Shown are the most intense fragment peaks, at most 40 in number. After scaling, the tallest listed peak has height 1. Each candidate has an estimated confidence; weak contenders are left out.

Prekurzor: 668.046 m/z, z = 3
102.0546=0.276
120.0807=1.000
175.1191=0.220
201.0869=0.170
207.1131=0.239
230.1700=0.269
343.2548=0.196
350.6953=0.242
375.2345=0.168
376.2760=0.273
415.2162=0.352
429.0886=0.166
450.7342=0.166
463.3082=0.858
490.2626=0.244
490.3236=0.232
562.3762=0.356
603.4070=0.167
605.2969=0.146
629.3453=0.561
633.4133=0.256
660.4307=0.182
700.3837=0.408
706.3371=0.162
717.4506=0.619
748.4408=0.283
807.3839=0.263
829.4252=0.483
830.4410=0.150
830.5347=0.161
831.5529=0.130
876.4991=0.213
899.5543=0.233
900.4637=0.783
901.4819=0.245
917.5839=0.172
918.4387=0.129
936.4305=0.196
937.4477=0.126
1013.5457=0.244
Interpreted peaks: 376.2760 is y1; 463.3082 is y2; 562.3762 is y3; 633.4133 is y4; 748.4408 is y5; 876.4991 is y6; 629.3453 is b5; 700.3837 is b6; 829.4252 is b7; 900.4637 is b8; 1013.5457 is b9; 201.0869 is internal AE; 102.0546 is Imm-E; 230.1700 is whole tag
First choice: (+229.16)-GAAAEAEAILQDAVSK(+229.16) (0.99)
Molecular formula: C81[13C]8H150N20[15N]2O29
Calculated mass: 2001.1148 Da
Backbone bonds with an ion: 11 of 15
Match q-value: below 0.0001
Neutral mass: 2001.116 Da
Residues whose order the peaks leave open: G1-E5

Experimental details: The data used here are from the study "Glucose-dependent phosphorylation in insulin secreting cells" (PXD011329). The sample was taken from Rattus norvegicus. Sample details: strain: INS-1E; material: cell lysate; medium: Krebs-Ringer bicarbonate HEPES buffer; multiplexed conditions: high glucose 16.7 mM and low glucose 2.5 mM at 5, 30 and 60 min. The sample was digested using trypsin. MS/MS acquired on LTQ Orbitrap Elite.